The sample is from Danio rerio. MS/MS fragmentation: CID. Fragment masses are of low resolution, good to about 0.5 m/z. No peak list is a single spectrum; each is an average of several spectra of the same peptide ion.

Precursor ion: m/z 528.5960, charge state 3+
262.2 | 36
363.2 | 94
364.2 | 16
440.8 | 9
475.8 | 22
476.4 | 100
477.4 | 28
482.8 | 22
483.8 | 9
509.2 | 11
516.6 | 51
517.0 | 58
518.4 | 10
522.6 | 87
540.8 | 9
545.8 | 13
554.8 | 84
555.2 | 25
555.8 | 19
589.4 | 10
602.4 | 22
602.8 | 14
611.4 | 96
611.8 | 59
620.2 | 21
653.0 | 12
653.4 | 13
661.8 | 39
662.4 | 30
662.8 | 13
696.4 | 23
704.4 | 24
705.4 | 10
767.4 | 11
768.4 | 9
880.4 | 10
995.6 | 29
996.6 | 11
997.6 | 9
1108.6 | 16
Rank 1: GTDC[Carbamidomethyl]SVFIDILTSR (confidence 99%)
PTMs: carbamidomethylation on C4 | Calculated monoisotopic mass: 1582.7661 Da | Share of listed intensity explained: 69% | Cleavages seen: 7 of 13
Annotated peaks: [(262.2, "y2"), (363.2, "y3"), (364.2, "y3 isotope"), (440.8, "b8++"), (476.4, "y4"), (477.4, "y4 isotope"), (482.8, "y8++"), (522.6, "prec-H2O+++"), (545.8, "b10-H2O++"), (554.8, "b10++"), (589.4, "y5"), (602.4, "b11-H2O++ or b6-H2O"), (611.4, "b11++"), (620.2, "b6"), (653.0, "b12-H2O++"), (661.8, "b12++"), (696.4, "b13-H2O++"), (704.4, "y6"), (767.4, "b7"), (880.4, "b8"), (995.6, "b9"), (996.6, "b9 isotope"), (1108.6, "b10")]